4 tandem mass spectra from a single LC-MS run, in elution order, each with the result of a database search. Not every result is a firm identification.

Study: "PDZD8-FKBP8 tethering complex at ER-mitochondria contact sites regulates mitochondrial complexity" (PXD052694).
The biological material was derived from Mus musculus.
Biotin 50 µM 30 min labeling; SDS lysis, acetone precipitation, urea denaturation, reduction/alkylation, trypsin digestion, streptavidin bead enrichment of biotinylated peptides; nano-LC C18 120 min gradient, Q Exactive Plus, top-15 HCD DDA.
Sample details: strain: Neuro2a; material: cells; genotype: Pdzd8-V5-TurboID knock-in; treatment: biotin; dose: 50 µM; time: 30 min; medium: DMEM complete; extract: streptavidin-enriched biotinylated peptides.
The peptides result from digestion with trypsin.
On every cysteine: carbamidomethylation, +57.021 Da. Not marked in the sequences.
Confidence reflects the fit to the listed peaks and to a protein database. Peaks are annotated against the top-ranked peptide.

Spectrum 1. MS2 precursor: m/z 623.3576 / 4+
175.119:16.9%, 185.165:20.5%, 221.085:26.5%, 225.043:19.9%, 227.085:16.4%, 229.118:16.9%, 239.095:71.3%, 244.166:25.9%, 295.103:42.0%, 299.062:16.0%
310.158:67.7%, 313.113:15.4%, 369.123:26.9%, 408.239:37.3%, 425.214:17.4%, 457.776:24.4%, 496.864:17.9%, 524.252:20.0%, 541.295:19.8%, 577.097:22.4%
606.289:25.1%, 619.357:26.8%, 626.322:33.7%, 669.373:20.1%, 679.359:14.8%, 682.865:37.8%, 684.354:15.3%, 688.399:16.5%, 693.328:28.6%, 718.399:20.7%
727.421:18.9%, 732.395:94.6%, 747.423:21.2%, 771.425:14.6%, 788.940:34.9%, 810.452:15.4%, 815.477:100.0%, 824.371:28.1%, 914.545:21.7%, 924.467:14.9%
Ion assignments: {"y2": 244.166, "y8++": 408.239, "y9++": 457.776, "b11++": 626.322, "b12++": 682.865, "y19+++": 688.399, "b13++": 732.395, "b14++": 788.940, "y8": 815.477, "y9": 914.545}
Candidate sequences:
* DAKLDKSQIHDIVLVGGSTRIPK 90%
Precursor mass error: +1.9 ppm; Explained intensity: 37%; Organism: Mus musculus

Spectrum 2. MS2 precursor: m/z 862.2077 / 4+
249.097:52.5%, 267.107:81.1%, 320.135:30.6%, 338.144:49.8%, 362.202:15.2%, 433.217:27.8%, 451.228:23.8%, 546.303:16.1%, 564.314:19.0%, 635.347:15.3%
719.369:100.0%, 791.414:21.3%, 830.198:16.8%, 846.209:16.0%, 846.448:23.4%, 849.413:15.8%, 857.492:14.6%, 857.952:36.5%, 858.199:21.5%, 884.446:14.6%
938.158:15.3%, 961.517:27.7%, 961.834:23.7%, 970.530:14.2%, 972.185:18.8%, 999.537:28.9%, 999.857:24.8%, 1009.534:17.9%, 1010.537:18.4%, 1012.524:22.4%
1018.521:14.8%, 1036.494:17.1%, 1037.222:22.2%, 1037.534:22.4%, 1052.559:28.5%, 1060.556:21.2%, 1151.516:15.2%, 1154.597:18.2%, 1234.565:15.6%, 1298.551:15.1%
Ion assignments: {"b2-H2O": 249.097, "b2": 267.107, "b3-H2O": 320.135, "b3": 338.144, "y3": 362.202, "b4-H2O": 433.217, "b4": 451.228, "b5-H2O": 546.303, "b5": 564.314, "b6": 635.347, "y6": 719.369, "parent-NH3++++": 857.952, "parent-NH3++++ M+1": 858.199, "y9": 1036.494, "y10": 1151.516, "y11": 1298.551}
Candidate sequences:
* EHALLAYTLGVKQLIVGVNKM[Oxidation]DSTEPPYSQK 90%
Precursor mass error: +1.6 ppm; Explained intensity: 53%; Organism: Mus musculus

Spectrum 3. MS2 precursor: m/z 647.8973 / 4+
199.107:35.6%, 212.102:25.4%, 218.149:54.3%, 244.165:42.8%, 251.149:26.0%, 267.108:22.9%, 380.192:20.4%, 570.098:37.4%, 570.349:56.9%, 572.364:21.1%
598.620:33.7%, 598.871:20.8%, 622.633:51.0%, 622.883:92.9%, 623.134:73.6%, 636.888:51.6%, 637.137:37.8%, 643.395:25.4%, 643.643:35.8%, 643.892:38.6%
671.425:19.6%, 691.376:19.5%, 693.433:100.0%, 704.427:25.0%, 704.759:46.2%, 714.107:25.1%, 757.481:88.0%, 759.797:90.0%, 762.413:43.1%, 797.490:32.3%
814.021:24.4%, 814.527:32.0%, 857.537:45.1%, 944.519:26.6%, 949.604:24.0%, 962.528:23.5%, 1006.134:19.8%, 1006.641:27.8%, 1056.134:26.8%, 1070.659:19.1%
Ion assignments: {"b2": 199.107, "y2": 218.149, "int(LH)": 251.149, "int(HE)": 267.108, "int(LHE)": 380.192, "y21++++": 570.098, "y21++++ M+1": 570.349, "y23++++": 622.633, "y23++++ M+1": 622.883, "y23++++ M+2": 623.134, "y12++": 636.888, "parent-H2O++++": 643.395, "parent-NH3++++": 643.643, "parent-NH3++++ M+1": 643.892, "b6": 691.376, "y13++": 693.433, "b20+++": 704.427, "b20+++ M+1": 704.759, "y20+++": 714.107, "y14++": 757.481, "y21+++": 759.797, "b7": 762.413, "y22+++": 797.490, "y15++": 814.021, "y15++ M+1": 814.527, "y16++": 857.537, "b9-H2O": 944.519, "y18++": 949.604, "b9": 962.528, "y19++": 1006.134, "y19++ M+1": 1006.641, "b20++": 1056.134, "y20++": 1070.659}
Candidate sequences:
* TPLHEIALSIKLLRLGGIGQFLAK 99%
Precursor mass error: +0.9 ppm; Explained intensity: 87%; Organism: Mus musculus

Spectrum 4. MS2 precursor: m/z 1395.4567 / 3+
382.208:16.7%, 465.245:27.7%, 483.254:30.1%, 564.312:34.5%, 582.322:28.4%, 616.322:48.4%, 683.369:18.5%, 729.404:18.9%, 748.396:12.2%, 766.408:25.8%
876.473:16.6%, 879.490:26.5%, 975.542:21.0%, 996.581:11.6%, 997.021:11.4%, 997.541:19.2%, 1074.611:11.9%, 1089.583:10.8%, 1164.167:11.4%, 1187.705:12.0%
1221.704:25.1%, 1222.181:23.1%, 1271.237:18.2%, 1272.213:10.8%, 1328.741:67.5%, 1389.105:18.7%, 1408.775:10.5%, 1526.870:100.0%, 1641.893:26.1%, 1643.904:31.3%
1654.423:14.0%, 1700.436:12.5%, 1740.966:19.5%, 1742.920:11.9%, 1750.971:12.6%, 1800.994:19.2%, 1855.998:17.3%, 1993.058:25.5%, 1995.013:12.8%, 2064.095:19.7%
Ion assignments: {"y5": 616.322, "y6": 729.404, "y7": 876.473, "y8": 975.542, "y17++": 997.021, "y9": 1074.611, "y10": 1187.705, "b24++": 1272.213, "y13": 1526.870, "y14": 1641.893, "y15": 1740.966, "y16": 1855.998, "y17": 1993.058, "y18": 2064.095}
Candidate sequences:
* AGVNTVTTLVENK[Acetyl]KAQLVVIAHDVDPIELVVFLPALCR 35%
* AGVNTVTTLVENKK[Acetyl]AQLVVIAHDVDPIELVVFLPALCR 35%
* [Acetyl]-AGVNTVTTLVENKKAQLVVIAHDVDPIELVVFLPALCR 15%
Same sequence; the site is what is uncertain.
Organism: Mus musculus